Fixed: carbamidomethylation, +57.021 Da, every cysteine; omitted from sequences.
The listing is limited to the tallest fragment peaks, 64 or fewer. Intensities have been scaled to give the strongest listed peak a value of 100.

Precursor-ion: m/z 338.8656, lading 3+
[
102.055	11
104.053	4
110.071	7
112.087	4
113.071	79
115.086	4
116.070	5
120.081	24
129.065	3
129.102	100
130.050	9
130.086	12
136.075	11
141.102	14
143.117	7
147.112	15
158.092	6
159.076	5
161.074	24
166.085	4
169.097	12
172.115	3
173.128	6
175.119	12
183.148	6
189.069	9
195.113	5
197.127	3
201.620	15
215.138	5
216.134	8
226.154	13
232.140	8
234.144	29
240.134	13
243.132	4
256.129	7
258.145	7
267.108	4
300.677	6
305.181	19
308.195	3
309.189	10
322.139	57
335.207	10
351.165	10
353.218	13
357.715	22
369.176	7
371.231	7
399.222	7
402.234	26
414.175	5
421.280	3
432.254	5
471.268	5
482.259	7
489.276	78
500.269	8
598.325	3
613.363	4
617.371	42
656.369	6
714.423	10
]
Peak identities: y1 = 147.112; y2 = 234.144; y3 = 305.181; y4 = 402.234; y4++ = 201.620; b2 = 258.145; b3 = 371.231; b4 = 500.269; y1-H2O = 129.102; y1-NH3 = 130.086; y2-H2O = 216.134; b2-H2O = 240.134; b3-H2O = 353.218; b4-H2O = 482.259; a1 = 102.055; internal-PAS = 256.129
ID: EKLEIPASK 99%
Mods: none
Theoretical neutral mass: 1013.5757 Da
Matched intensity: 33%
Bonds covered: 7 of 8
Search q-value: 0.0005
Source protein: Small ribosomal subunit protein uS8 (rpsH, P12879)
Organism: Bacillus subtilis

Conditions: Source organism: Bacillus subtilis subsp. subtilis str. 168. The sample: strain: 168 trp+; material: cells (intracellular proteins); extract: Lys-C digest; method: Q Exactive, HCD. MS/MS fragmentation: HCD.